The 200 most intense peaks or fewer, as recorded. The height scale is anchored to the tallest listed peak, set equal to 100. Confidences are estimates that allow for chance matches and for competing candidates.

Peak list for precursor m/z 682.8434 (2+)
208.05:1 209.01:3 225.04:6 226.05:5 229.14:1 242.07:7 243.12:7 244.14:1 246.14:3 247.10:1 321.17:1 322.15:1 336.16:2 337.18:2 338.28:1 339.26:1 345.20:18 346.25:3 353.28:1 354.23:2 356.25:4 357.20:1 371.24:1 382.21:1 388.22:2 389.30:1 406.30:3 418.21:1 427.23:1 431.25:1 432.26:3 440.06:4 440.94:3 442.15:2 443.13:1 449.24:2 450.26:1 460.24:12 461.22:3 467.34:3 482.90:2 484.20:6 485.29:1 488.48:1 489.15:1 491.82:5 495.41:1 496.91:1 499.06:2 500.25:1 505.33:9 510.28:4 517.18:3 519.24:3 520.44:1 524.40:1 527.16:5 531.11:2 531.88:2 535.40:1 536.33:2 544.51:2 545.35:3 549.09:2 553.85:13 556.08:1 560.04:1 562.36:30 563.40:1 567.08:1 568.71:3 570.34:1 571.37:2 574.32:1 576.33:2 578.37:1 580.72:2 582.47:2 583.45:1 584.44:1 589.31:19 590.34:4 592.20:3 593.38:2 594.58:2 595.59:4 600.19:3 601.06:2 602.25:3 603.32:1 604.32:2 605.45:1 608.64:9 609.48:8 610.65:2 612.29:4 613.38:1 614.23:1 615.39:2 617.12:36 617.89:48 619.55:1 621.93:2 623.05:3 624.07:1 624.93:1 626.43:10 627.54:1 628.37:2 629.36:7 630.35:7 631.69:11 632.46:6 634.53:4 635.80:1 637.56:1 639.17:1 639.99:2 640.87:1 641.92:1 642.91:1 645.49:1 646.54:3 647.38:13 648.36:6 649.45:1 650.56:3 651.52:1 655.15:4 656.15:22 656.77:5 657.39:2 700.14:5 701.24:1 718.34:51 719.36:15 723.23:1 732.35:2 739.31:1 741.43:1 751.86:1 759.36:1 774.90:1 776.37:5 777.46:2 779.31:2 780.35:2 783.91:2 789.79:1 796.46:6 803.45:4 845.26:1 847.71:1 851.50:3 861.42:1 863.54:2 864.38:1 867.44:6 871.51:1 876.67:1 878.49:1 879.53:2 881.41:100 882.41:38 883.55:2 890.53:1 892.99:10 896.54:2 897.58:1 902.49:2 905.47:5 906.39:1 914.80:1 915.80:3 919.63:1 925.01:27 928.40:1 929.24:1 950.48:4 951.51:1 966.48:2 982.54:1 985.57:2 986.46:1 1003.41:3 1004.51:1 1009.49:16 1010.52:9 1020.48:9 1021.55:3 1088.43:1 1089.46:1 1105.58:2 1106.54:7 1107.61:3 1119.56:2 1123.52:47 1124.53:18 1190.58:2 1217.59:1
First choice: IQNKYEEDVAR (very strong)
PTMs: none
Explained intensity: 51%
Bonds covered: 9 of 10
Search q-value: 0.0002
Protein match: Rho-GTPase-activating protein RGD2 (RGD2, P43556)
Location: 176-186
Organism: Saccharomyces cerevisiae
Stretches of unproven order: A10-R11
Fragment annotation: 246.14 = y2; 345.20 = y3; 460.24 = y4; 589.31 = y5; 718.34 = y6; 881.41 = y7; 1009.49 = y8; 505.33 = y8++; 1123.52 = y9; 562.36 = y9++; 626.43 = y10++; 242.07 = b2; 356.25 = b3; 484.20 = b4; 647.38 = b5; 776.37 = b6; 905.47 = b7; 1020.48 = b8; 1105.58 = y9-H2O; 1106.54 = y9-NH3; 225.04 = b2-NH3; 467.34 = b4-NH3; 629.36 = b5-H2O; 630.35 = b5-NH3; 1003.41 = b8-NH3; 357.20 = b3 isotope; 461.22 = y4 isotope; 485.29 = b4 isotope; 590.34 = y5 isotope; 648.36 = b5 isotope; 719.36 = y6 isotope; 777.46 = b6 isotope; 882.41 = y7 isotope; 906.39 = b7 isotope; 1004.51 = b8-NH3 isotope; 1010.52 = y8 isotope; 1021.55 = b8 isotope; 1107.61 = y9-NH3 isotope; 1124.53 = y9 isotope

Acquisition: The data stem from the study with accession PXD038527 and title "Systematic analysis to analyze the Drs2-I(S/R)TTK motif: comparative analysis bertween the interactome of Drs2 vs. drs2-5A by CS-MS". This sample is of Saccharomyces cerevisiae origin. Conditions of this sample: material: cells; treatment: DSSO crosslinking 2.5 mM; extract: GFP-Trap pull-down. Protein digestion was performed with trypsin. Fragment spectra were generated by CID and measured on LTQ Orbitrap Velos. Fragments were measured at unit resolution, so match them within 0.5 m/z.